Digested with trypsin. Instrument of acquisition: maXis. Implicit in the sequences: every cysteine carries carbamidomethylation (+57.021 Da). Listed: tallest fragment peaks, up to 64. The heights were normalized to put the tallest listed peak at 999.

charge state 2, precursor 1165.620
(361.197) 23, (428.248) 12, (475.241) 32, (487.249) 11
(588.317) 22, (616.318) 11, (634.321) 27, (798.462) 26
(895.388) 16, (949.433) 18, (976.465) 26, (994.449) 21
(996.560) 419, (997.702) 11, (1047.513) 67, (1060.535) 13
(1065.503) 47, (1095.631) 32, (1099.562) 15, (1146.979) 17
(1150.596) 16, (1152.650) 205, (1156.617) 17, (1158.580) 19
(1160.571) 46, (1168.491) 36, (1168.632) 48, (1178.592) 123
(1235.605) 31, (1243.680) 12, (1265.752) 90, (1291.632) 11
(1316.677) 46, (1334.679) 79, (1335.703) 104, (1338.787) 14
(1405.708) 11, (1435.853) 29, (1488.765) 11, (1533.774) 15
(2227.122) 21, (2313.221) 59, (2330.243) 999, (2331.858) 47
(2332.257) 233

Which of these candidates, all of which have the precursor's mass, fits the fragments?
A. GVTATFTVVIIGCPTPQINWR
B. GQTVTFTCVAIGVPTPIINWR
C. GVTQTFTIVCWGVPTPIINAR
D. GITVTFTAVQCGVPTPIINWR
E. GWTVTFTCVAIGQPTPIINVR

Result: B, GQTVTFTCVAIGVPTPIINWR. Matched fragment ions of the b and y series: 3 for A, 17 for B, 2 for C, 10 for D and 0 for E.

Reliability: firm, 99%
Matched peaks: 2330.243 = precursor | 996.560 = y8 | 1152.650 = y10 | 1178.592 = b11 | 1265.752 = y11 | 1334.679 = b13 | 1065.503 = b10 | 1316.677 = b13-18 | 1160.571 = b11-18 | 475.241 = y3 | 1095.631 = y9 | 1235.605 = b12 | 1435.853 = y13 | 634.321 = b6 | 976.465 = b9-18 | 798.462 = y6 | 361.197 = y2 | 588.317 = y4 | 994.449 = b9 | 1156.617 = precursor-18^2+ | 895.388 = b8 | 1150.596 = a11 | 487.249 = b5 | 616.318 = b6-18